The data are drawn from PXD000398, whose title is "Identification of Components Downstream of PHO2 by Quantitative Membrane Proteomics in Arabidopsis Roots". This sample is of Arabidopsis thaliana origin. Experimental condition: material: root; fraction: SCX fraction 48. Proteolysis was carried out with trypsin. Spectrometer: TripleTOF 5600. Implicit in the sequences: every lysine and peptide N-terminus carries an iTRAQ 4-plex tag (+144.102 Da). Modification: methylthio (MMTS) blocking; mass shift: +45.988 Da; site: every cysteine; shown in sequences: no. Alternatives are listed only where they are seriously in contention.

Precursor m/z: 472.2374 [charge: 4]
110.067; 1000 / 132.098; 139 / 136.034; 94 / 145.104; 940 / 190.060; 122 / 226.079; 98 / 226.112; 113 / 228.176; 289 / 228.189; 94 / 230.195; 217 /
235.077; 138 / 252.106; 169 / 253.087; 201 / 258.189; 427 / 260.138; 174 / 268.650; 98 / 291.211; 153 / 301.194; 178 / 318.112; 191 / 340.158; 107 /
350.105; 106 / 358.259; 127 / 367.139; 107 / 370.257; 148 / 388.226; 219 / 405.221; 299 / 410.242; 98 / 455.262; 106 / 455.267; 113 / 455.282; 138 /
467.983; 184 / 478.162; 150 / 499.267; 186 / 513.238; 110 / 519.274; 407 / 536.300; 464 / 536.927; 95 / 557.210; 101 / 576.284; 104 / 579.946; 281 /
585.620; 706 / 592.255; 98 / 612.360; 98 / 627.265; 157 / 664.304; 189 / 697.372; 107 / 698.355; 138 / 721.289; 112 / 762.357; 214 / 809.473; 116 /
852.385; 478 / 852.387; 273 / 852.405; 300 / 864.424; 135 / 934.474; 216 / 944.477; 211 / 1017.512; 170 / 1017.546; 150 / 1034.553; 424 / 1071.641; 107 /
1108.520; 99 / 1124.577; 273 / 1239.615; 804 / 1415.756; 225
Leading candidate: LM[+15.9949]NQDKPQNHDEL
Probability correct: 99%
Other contenders: none close
PTMs: oxidation on M2
Chemical formula: C73[13C]6H128N22[15N]2O27S
Calculated monoisotopic mass: 1884.9243 Da
Precursor error: -2.0 ppm
Backbone bonds with an ion: 9 of 12
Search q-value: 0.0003
Neutral mass: 1884.920 Da
Peak assignments:
m/z 1239.615: y9
m/z 585.620: b12^3+
m/z 852.385: y7
m/z 258.189: b1
m/z 1034.553: b6
m/z 519.274: b3
m/z 405.221: b2
m/z 1124.577: y8
m/z 230.195: a1
m/z 762.357: b5
m/z 467.983: prec-NH3^4+
m/z 1017.512: b6-NH3
m/z 627.265: y5
m/z 698.355: b5-CH4SO
m/z 721.289: internal-PQNHDE
m/z 513.238: y4
m/z 367.139: internal-NHD
m/z 612.360: internal-KPQN